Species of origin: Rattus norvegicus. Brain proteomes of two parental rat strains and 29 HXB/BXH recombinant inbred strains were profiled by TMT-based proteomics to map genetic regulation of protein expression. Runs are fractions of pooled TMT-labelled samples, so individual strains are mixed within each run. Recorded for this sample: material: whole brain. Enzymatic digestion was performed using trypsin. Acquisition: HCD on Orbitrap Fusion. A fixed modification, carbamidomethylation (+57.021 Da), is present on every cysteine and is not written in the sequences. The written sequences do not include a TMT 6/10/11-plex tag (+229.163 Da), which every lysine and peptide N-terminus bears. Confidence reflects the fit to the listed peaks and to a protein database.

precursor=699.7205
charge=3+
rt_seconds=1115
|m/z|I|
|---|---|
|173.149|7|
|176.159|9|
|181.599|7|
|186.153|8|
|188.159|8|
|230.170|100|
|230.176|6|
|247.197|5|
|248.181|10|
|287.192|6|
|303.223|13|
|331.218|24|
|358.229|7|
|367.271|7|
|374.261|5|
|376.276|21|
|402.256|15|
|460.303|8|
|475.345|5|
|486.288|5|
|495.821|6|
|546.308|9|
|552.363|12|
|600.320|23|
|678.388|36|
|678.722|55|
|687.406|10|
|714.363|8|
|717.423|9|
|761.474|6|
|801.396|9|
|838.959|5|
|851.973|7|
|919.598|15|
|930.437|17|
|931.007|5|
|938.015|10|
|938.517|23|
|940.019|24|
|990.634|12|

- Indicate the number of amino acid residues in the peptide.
  It has 13 residues.

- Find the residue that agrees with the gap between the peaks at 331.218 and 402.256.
  Subtraction gives 71.038, which matches the residue mass of alanine (A) (71.037).

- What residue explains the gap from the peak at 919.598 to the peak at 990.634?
  The gap equals 71.036 and corresponds to alanine (A), which has a residue mass of 71.037.

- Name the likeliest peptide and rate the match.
    TAM(+15.99)DNSEIAGEKK: confident, 99%

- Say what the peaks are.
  [(230.170, "whole tag"), (303.223, "a1+"), (331.218, "b1+"), (367.271, "y2++"), (374.261, "a2+"), (376.276, "y1+"), (402.256, "b2+"), (460.303, "y4++"), (495.821, "y5++"), (552.363, "y6++"), (600.320, "b4-CH4SO+"), (678.388, "precursor-CH4SO+++"), (678.722, "precursor-CH4SO+++ M+1"), (714.363, "b5-CH4SO+"), (717.423, "y9++"), (801.396, "b6-CH4SO+"), (919.598, "y4+"), (930.437, "b7-CH4SO+"), (990.634, "y5+")]

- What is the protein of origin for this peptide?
  MICOS complex subunit Mic60 (Immt, Q3KR86), residues 210 to 222.